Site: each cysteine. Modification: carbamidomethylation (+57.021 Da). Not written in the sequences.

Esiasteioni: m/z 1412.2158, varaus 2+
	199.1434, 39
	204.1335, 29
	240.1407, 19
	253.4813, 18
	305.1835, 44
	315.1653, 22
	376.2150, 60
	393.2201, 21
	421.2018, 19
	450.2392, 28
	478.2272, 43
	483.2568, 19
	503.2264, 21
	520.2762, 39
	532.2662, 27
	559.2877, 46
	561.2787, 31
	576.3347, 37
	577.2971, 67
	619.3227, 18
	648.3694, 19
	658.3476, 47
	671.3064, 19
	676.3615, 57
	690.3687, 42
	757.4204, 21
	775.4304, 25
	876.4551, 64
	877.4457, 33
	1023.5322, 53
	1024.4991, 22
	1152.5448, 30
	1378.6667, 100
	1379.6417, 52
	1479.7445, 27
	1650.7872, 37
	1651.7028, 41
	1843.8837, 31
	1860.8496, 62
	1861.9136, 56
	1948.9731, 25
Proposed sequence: VVVTGYGVTSPIGNTPEEFWNSLATGK (0.90)
PTMs: none
Precursor mass error: +1.5 ppm
From protein: 3-oxoacyl-[acyl-carrier-protein] synthase 2 (fabF, A0A0H2UNK4)
Residues: 6-32
Taxon: Streptococcus pneumoniae
Precursor neutral mass: 2822.417 Da
Residues the ladder does not order: V3-G7, T9-I12, G13-T15, P16-E18, S22-L23, G26-K27
Fragment matches:
1378.6667: y12
876.4551: y8
376.2150: y4
676.3615: b7
1023.5322: y9
658.3476: b7-H2O
305.1835: y3
690.3687: y7
199.1434: b2
576.3347: y6
1650.7872: y15
1843.8837: y17-NH3
204.1335: y2
775.4304: b8
315.1653: internal-NSL
757.4204: b8-H2O
483.2568: internal-PIGNT
648.3694: a7

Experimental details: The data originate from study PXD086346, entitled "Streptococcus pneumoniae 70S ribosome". Material from Streptococcus pneumoniae TIGR4 was analysed. Experimental condition: strain: TIGR4; material: purified 70S ribosome; genotype: wild type; extract: in-gel trypsin digest, three gel slices. Protease: trypsin. Instrument | Q Exactive HF.